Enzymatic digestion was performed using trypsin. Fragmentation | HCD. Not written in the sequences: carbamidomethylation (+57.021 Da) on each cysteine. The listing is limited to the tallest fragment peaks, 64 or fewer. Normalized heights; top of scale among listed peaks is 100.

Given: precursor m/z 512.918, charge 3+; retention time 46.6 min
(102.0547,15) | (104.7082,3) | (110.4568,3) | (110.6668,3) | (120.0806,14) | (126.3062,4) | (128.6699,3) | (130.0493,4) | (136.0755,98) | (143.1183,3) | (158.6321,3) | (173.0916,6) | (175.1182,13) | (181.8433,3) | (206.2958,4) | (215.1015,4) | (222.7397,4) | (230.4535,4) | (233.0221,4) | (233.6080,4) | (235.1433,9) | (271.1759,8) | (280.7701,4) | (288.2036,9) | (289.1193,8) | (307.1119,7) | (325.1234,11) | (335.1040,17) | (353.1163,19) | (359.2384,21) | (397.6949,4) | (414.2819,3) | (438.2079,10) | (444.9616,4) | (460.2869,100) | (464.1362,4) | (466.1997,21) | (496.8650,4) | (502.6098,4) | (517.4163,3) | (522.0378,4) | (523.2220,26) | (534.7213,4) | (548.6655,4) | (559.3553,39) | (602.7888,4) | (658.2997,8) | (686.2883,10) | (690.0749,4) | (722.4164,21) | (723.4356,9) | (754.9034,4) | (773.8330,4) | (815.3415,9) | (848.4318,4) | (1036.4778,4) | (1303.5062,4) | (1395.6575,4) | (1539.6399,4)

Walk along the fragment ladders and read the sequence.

With a charge of 3+, the precursor at m/z 512.918 amounts to 1535.732 Da as a neutral molecule.

y ladder, read from the C-terminal end, beginning with water plus a proton (19.018):
y1 175.1182: +156.1004 = R
y2 288.2036: +113.0854 = L/I
y3 359.2384: +71.0348 = A
y4 460.2869: +101.0485 = T
y5 559.3553: +99.0684 = V
y6 722.4164: +163.0611 = Y
Going from the last y ion to the whole peptide (MH+): 814.32 = an unresolved gap

From the N-terminus, the b series, with one proton (1.007) as its origin:
b? 353.1163: +352.1090 = an unresolved gap
b? 466.1997: +113.0834 = L/I
b? 523.2220: +57.0223 = G
b? 686.2883: +163.0663 = Y

Given the precursor mass, the b ion at 686.2883 and the y ion at 722.4164 break bonds that are 129.04 apart: E

Together the steps give [352.1090 Da]LGYEYVTALR, with each open stretch written as its mass. L is written for L/I.

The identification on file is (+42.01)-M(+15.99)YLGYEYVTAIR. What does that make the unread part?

Gap 352.1090 -> (+42.01)-M(+15.99)Y (352.109)
Its calculated mass is 1535.733 Da, and the precursor gives 1535.732.

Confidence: 99%
Peak identities: 175.1182 y1, 288.2036 y2, 359.2384 y3, 460.2869 y4, 559.3553 y5, 722.4164 y6, 353.1163 b2, 466.1997 b3, 523.2220 b4, 686.2883 b5, 271.1759 y2-NH3, 289.1193 b2-CH4SO, 335.1040 b2-H2O, 325.1234 a2, 438.2079 a3, 173.0916 internal-TA, 102.0547 imm. E, 136.0755 imm. Y